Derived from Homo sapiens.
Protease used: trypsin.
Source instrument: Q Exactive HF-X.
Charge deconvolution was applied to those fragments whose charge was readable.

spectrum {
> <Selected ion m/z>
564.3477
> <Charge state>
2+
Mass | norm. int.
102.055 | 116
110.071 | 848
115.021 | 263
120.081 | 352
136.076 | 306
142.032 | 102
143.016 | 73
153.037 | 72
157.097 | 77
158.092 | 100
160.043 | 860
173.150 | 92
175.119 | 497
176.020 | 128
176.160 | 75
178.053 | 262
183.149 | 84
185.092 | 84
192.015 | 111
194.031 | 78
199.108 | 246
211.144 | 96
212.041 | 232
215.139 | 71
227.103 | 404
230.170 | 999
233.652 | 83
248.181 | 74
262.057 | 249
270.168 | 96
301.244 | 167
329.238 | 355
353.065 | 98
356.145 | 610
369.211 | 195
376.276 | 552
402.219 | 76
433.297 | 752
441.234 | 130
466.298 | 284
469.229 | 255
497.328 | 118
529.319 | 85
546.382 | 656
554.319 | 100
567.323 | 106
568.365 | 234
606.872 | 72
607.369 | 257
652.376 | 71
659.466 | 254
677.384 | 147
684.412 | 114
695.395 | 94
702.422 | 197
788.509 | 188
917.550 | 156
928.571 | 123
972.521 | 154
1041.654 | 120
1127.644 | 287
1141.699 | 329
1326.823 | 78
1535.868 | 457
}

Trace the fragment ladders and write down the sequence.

The precursor appears at m/z 564.3477 with charge 2+; its neutral mass is 1126.681 Da.

y ladder from the C-terminus, baseline water + proton = 19.018:
y1 376.276: +357.258 = K(+229.16)
y2 433.297: +57.021 = G
y3 546.382: +113.085 = L/I
y4 659.466: +113.084 = L/I
y5 788.509: +129.043 = E
y6 917.550: +129.041 = E
From the last y ion to the whole peptide (MH+): 210.14 = tentatively L/I + P, order unknown

b ions, from the N-terminus, starting at a proton (1.007):
b2 211.144: +210.137 = tentatively L/I + P, order unknown
b4 469.229: +258.085 = a gap consistent with E + E
b6 695.395: +226.166 = a gap consistent with L/I + L/I
From the last b ion up to MH+ less water: 414.28 = tentatively G + K(+229.16), order unknown

Reading, N- to C-terminus: <gap 210.137>EELLGK[+229.1629] (unresolved stretches are given as masses). L stands for leucine or isoleucine, which have the same mass.

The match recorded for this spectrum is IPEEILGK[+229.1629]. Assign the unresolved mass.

The gap of 210.137 is IP, calculated 210.137.
The whole peptide comes to 1126.680 Da, against 1126.681 measured.

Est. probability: 99%
Labelled peaks:
| m/z | ion |
|---|---|
| 376.276 | y1 |
| 433.297 | y2 |
| 546.382 | y3 |
| 659.466 | y4 |
| 788.509 | y5 |
| 917.550 | y6 |
| 211.144 | b2 |
| 469.229 | b4 |
| 695.395 | b6 |
| 677.384 | b6-H2O |
| 183.149 | a2 |
| 441.234 | a4 |
| 356.145 | PEE internal |
| 102.055 | Imm-E |
| 230.170 | whole tag |